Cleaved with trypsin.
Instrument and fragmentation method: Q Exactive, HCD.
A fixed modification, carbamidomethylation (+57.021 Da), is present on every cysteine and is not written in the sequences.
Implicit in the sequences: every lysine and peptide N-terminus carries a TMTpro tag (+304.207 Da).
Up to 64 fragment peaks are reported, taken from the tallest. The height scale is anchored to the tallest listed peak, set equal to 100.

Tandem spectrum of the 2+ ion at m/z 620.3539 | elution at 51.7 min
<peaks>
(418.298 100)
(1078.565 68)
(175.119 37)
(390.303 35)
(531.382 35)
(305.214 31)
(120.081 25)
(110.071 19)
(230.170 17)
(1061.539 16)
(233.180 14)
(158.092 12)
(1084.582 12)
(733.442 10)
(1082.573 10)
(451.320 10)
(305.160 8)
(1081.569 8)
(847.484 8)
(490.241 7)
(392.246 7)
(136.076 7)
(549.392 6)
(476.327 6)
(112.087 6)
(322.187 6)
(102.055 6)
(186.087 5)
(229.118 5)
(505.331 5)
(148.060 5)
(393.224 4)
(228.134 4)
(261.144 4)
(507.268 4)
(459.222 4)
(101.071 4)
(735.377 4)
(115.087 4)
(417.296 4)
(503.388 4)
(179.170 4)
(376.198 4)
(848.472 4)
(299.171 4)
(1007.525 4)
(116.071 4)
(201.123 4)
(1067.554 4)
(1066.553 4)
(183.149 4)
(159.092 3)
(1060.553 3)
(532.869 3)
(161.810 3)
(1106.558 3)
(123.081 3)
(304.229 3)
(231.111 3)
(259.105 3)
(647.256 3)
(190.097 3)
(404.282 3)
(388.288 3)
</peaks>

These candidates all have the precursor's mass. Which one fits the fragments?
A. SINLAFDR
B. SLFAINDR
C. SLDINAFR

Result: C, SLDINAFR.

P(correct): 99%
Fragment ions: Imm-R-NH3 at 112.09; Imm-F at 120.08; y1-NH3 at 158.09; y1 at 175.12; int(INA) at 299.17; y2-NH3 at 305.16; whole tag at 305.21; y2 at 322.19; y3-NH3 at 376.20; b1 at 392.25; y3 at 393.22; y4-NH3 at 490.24; b2 at 505.33; y4 at 507.27; b4 at 733.44; y6 at 735.38; b5 at 847.48